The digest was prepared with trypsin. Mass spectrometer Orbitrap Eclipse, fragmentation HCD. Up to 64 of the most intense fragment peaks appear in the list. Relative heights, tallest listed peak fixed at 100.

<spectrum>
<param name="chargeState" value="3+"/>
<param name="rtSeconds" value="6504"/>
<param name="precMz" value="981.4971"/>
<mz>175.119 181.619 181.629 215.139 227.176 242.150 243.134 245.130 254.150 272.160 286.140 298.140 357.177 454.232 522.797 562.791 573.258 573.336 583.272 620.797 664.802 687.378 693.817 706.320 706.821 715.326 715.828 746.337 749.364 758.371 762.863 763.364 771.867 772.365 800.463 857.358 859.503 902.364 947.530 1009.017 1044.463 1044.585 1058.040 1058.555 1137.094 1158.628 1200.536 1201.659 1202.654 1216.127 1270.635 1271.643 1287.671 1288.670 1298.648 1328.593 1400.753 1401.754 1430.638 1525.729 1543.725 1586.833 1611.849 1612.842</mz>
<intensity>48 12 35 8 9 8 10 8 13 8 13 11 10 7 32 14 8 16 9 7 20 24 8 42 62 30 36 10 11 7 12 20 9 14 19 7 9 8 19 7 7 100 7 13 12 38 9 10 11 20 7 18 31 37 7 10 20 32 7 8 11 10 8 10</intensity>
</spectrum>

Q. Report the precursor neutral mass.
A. 2941.469 Da. Working: subtract the proton mass 1.00728 from the m/z, then multiply by 3.

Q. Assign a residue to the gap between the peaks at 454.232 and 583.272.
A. The separation is 129.040, consistent with glutamate (E) at residue mass 129.043.

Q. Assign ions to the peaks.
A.
1044.585 → y9
706.821 → b13-18(2+)+i
175.119 → y1
706.320 → b13-18(2+)
1158.628 → y10
1288.670 → y11+i
715.828 → b13(2+)+i
1401.754 → y12+i
522.797 → y9(2+)
1287.671 → y11
715.326 → b13(2+)
687.378 → y6
1400.753 → y12
763.364 → b14-18(2+)+i
664.802 → b12(2+)
800.463 → y7
947.530 → y8
1271.643 → y22-18(2+)
573.336 → y5
772.365 → b14(2+)+i
286.140 → b3
762.863 → b14-18(2+)
298.140 → internal PAE
357.177 → internal IEN
243.134 → internal IE
746.337 → b7
1328.593 → b12
771.867 → b14(2+)
583.272 → b6
227.176 → internal II
1200.536 → b11
245.130 → internal PF
215.139 → internal TI
1270.635 → y11-17
454.232 → b5

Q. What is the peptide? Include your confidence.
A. LGDPAEYAHM(ox)VQTIIENPFLNGEVIR (secure, 99%)

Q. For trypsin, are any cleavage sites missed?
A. None present.

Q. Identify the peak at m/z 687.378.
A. m/z 687.378 is assigned as y6, that is, the last 6 residues (NGEVIR), charge 1+.

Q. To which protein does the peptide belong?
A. 3-hydroxyacyl-CoA dehydrogenase type-2 (H671_xg20529, A0A061HXL9), residues 239 to 264; it is shared, with other genes numbering 1.

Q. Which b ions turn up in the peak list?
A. b3, b5, b6, b7, b11, b12, b13 and b14.